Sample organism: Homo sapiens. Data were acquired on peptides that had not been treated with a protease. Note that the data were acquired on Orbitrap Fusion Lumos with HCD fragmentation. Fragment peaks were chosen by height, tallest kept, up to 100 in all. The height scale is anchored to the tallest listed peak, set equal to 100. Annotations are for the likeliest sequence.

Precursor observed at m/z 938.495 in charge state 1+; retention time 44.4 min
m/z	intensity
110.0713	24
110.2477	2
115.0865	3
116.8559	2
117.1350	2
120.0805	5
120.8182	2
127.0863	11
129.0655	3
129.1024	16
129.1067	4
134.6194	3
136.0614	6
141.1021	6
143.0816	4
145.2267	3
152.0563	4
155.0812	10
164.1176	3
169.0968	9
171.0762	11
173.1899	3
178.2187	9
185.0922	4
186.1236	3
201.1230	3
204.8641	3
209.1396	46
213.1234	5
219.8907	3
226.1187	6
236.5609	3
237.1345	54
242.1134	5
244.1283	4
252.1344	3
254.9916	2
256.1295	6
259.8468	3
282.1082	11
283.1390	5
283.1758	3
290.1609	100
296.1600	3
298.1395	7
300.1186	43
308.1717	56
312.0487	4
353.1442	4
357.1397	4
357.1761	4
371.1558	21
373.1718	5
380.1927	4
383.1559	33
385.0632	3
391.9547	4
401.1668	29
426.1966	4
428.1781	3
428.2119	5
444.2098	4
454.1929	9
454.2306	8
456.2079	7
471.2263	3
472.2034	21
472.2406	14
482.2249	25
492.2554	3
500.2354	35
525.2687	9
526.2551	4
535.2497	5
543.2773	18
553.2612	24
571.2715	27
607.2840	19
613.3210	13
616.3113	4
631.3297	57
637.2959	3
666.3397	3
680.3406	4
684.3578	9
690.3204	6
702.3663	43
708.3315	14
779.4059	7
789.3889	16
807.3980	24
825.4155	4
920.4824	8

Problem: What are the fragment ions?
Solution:
  110.0713 immonium H
  209.1396 a2
  237.1345 b2
  256.1295 internal APS
  282.1082 internal PSD-H2O
  300.1186 internal PSD
  308.1717 b3
  371.1558 internal APSD
  401.1668 internal PSDT
  492.2554 b5
  500.2354 internal PSDTV
  607.2840 b6
  613.3210 y6-H2O
  631.3297 y6
  680.3406 a7
  684.3578 y7-H2O
  690.3204 b7-H2O
  702.3663 y7
  708.3315 b7
  779.4059 a8
  789.3889 b8-H2O
  807.3980 b8
  920.4824 precursor-H2O

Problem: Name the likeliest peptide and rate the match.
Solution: HVAPSDTVL, 0.99

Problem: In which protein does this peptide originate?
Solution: RNA polymerase-associated protein CTR9 homolog (CTR9, Q6PD62), residues 745 to 753.

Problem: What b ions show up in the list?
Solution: b2, b3, b5, b6, b7 and b8.

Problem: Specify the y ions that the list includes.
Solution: y6 and y7.